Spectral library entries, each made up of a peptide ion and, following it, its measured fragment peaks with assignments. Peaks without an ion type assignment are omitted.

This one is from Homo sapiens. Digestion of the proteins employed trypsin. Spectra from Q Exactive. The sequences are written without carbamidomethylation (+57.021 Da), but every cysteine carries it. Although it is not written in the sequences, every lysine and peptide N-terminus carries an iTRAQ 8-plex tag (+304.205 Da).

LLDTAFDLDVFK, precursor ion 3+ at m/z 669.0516
305.209 23 cleaved tag
418.293 53 b1+
451.315 100 y1+
531.378 25 b2+
598.383 59 y2+
646.405 31 b3+
729.444 15 b4-H2O+
747.452 18 b4+
818.489 33 b5+
1080.583 24 b7+
Confidence in the match: 0.99

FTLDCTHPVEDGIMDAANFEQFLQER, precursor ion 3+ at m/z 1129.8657
110.072 100 immonium H
169.134 31 int. PV-CO
175.119 36 y1+
197.128 19 int. PV
305.210 18 cleaved tag
452.274 34 b1+
590.290 25 b7++
674.352 16 y5-H2O+
692.370 9 y5+
781.435 40 b4+
810.392 19 b11++
820.435 9 y6+
941.469 17 b5+
1024.505 18 b6-H2O+
1042.510 29 b6+
1179.570 22 b7+
1210.574 18 y9+
1281.607 17 y10+
1352.660 28 y11+
1598.703 21 y13+
1768.813 17 y15+
Confidence in the match: 0.99

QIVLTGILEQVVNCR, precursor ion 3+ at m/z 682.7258
175.119 95 y1+
305.209 48 cleaved tag
433.267 82 b1+
449.191 51 y3+
546.352 98 b2+
548.260 93 y4+
645.420 100 b3+
647.329 55 y5+
758.501 38 b4+
775.383 41 y6+
904.428 51 y7+
916.572 86 b6+
1017.516 34 y8+
1029.657 33 b7+
Confidence in the match: 0.99

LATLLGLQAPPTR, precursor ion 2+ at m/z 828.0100
175.119 36 y1+
418.293 100 b1+
453.245 36 y4-NH3+
470.272 42 y4+
489.333 20 b2+
839.475 31 y8+
952.561 23 y9+
1166.696 25 y11+
1237.729 54 y12+
Confidence in the match: 0.99

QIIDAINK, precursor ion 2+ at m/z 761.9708
305.210 18 cleaved tag
405.274 13 a1+
433.269 100 b1+
451.315 20 y1+
518.360 12 a2+
546.352 40 b2+
565.359 23 y2+
659.437 12 b3+
749.476 16 y4+
774.463 36 b4+
845.500 19 b5+
864.508 9 y5+
958.581 9 b6+
977.594 11 y6+
1072.622 7 b7+
Confidence in the match: 0.99

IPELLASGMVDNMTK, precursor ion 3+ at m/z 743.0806
102.055 7 immonium E
104.053 19 immonium M
227.102 16 int. PE
305.210 27 cleaved tag
340.186 13 int. PEL
390.299 8 a1+
418.294 100 b1+
451.316 42 y1+
552.364 27 y2+
644.392 30 b3+
757.474 37 b4+
870.563 8 b5+
912.472 9 y5+
Confidence in the match: 0.99